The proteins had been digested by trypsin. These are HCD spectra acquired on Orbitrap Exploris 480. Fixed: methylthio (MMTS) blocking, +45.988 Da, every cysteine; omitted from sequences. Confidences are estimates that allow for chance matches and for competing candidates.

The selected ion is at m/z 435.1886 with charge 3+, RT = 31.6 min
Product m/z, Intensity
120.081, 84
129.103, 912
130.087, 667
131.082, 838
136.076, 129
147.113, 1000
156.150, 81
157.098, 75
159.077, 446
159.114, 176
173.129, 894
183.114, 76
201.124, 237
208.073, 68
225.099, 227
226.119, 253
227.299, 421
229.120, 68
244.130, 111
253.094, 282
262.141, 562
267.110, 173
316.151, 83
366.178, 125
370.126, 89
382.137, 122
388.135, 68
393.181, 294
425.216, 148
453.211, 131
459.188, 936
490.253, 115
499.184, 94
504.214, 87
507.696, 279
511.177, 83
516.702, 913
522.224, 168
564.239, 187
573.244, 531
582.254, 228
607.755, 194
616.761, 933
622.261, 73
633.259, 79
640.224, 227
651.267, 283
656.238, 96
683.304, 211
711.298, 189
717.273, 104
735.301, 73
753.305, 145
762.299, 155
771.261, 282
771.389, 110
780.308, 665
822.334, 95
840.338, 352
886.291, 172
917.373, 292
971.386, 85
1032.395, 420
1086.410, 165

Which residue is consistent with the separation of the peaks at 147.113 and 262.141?
Peak-to-peak difference 115.028; matches aspartate (D), residue mass 115.027.

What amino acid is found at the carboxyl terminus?
It is lysine (K).

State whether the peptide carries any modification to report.
No, none.

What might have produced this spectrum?
ASLDHEEEMDK, 0.99

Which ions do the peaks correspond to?
y1-18 129.103, y1-17 130.087, a2 131.082, y1 147.113, b2 159.077, int. SL-28 173.129, int. SL-18 183.114, int. SL 201.124, int. DH-28 225.099, int. LD 229.120, y2-18 244.130, int. DH 253.094, y2 262.141, int. HE 267.110, int. SLD 316.151, int. LDH 366.178, int. EEE-18 370.126, int. DHE 382.137, int. EEE 388.135, y3 393.181, int. SLDH 453.211, y7^2 459.188, y4-18 504.214, y8-18^2 507.696, int. DHEE 511.177, y8^2 516.702, y4 522.224, y9-18^2 564.239, y9^2 573.244, y10-18^2 607.755, y10^2 616.761, y5-18 633.259, y5 651.267, y6-18 762.299, y6 780.308, y7 917.373, y8 1032.395

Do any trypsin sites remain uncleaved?
It has none.

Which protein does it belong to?
Similarity to heat shock protein (Q9FND5), residues 364 to 374 (not unique: other genes encoding it, 5).